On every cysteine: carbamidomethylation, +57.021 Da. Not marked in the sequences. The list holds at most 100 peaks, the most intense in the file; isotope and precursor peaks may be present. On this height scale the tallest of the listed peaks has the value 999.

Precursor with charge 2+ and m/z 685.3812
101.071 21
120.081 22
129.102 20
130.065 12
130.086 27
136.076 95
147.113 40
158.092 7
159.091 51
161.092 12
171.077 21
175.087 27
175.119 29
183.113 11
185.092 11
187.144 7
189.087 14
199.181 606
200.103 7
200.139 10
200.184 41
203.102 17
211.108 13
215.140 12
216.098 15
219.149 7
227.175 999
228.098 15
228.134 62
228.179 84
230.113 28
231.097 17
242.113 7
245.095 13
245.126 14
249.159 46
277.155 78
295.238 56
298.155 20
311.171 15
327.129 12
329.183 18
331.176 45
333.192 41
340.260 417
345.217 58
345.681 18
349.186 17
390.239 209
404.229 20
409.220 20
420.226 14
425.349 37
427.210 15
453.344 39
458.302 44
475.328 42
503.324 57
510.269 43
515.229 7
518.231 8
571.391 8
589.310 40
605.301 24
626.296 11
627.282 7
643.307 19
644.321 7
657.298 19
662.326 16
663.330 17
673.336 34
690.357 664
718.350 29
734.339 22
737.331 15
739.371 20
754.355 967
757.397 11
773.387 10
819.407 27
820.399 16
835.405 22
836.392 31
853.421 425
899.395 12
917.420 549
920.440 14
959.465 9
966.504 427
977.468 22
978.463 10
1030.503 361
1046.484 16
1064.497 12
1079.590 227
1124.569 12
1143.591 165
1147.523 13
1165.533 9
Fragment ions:
| m/z | ion |
|---|---|
| 175.12 | y1 |
| 409.22 | y3 |
| 510.27 | y4 |
| 657.30 | y5 |
| 754.36 | y6 |
| 917.42 | y7 |
| 1030.50 | y8 |
| 1143.59 | y9 |
| 227.18 | b2 |
| 340.26 | b3 |
| 453.34 | b4 |
| 158.09 | y1-NH3 |
| 245.13 | y2-NH3 |
| 690.36 | y6-CH4SO |
| 737.33 | y6-NH3 |
| 853.42 | y7-CH4SO |
| 966.50 | y8-CH4SO |
| 1079.59 | y9-CH4SO |
| 199.18 | a2 |
| 425.35 | a4 |
| 245.10 | int(PM[+15.9949]) |
| 249.16 | int(LY-CO) |
| 277.16 | int(LY) |
| 390.24 | int(ILY) |
| 503.32 | int(LILY) |
| 120.08 | Imm-F |
| 136.08 | Imm-Y |
| 200.18 | a2 isotope |
| 228.18 | b2 isotope |
Putative IDs:
#1 LLILYPM[+15.9949]TFSR (99%)
PTMs: oxidation on M7 | Chemical formula: C65H104N14O16S | Precursor mass error: +0.2 ppm | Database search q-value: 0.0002 | Source protein: Amidinotransferase (Tb04.2L9.440, Q581V1) | Protein positions: 105-115 | Species: Trypanosoma brucei | Observed mass: 1368.748 Da

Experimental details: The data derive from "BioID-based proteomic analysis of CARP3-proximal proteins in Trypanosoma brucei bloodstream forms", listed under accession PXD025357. Sample species: Trypanosoma brucei. The sample: material: cells; time: bloodstream form. Digestion protease: trypsin. Instrument = Q Exactive. The software merged each recognised isotope cluster into one peak at charge 1.